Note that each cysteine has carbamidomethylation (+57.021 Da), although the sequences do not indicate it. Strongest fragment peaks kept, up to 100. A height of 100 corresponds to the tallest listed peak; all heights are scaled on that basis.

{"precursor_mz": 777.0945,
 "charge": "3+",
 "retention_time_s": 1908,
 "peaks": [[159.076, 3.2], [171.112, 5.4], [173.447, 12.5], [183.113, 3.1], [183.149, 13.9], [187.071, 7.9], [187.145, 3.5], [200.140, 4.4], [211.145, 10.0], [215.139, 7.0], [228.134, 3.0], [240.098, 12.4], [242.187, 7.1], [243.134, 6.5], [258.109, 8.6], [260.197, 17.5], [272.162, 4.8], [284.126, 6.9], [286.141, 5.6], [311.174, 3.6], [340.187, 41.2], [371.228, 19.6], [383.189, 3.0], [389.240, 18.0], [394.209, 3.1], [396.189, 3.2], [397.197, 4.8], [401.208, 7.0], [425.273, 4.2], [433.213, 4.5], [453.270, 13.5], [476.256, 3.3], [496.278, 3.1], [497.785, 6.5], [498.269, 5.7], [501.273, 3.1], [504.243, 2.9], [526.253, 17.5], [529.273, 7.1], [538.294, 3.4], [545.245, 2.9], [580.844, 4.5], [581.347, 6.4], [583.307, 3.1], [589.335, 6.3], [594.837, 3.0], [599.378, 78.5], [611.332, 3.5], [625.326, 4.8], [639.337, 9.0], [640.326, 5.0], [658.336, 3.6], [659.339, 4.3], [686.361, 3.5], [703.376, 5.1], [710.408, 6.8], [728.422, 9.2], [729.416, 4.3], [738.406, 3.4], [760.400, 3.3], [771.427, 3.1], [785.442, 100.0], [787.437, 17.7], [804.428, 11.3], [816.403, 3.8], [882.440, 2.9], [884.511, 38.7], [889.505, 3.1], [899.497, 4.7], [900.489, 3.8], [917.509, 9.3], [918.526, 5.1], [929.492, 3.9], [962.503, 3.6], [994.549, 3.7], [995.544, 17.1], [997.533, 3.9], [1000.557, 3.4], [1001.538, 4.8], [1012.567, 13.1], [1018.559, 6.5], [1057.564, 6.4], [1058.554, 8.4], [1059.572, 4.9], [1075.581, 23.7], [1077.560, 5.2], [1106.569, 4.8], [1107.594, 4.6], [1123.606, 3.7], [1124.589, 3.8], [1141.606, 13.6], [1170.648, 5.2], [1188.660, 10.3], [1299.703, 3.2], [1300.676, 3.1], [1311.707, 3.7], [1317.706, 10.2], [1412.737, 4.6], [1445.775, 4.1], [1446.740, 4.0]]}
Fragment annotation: internal TG (159.076); internal GL (171.112); internal PI-28 (183.149); internal GE (187.071); internal TL-28 (187.145); internal QV-28 (200.140); internal PI (211.145); internal TL (215.139); internal QV (228.134); internal EQ-18 (240.098); b2 (242.187); internal LE (243.134); internal EQ (258.109); y2 (260.197); internal LTG (272.162); internal GEP (284.126); internal VGE (286.141); internal EPI (340.187); b3 (371.228); y3 (389.240); internal PIEI (453.270); y9-18(2+) (497.785); b4-17 (501.273); b10(2+) (538.294); b5 (589.335); b11(2+) (594.837); y5 (599.378); b6 (703.376); y6-18 (710.408); y6 (728.422); y7 (785.442); b7 (804.428); y8 (884.511); b8-18 (899.497); b8-17 (900.489); b8 (917.509); b18-17(2+) (962.503); y9-17 (995.544); b9-18 (1000.557); b9-17 (1001.538); y9 (1012.567); b9 (1018.559); b10-18 (1057.564); b10-17 (1058.554); b10 (1075.581); y10-18 (1123.606); y10-17 (1124.589); y10 (1141.606); b11-18 (1170.648); b11 (1188.660); b12-18 (1299.703); b12-17 (1300.676); y12 (1311.707); b12 (1317.706); b13 (1445.775)
Peptide: IKEFANTLTGLEQVGEPIEIK
Conf.: firm
Modified residues: none; Elemental formula: C105H173N25O34; Precursor mass error: +1.7 ppm; Explained intensity: 74%; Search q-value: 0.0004; Protein match: Metallo-beta-lactamase domain protein (fprA, D5RFV7); Protein positions: 356-376; Observed mass: 2328.262 Da

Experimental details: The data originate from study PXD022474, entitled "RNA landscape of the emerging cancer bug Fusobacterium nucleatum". The sample comes from Fusobacterium nucleatum subsp. nucleatum ATCC 23726. Recorded for this sample: strain: ATCC 23726. Digested with trypsin. Fragmentation was carried out by HCD, with Orbitrap Fusion as the instrument.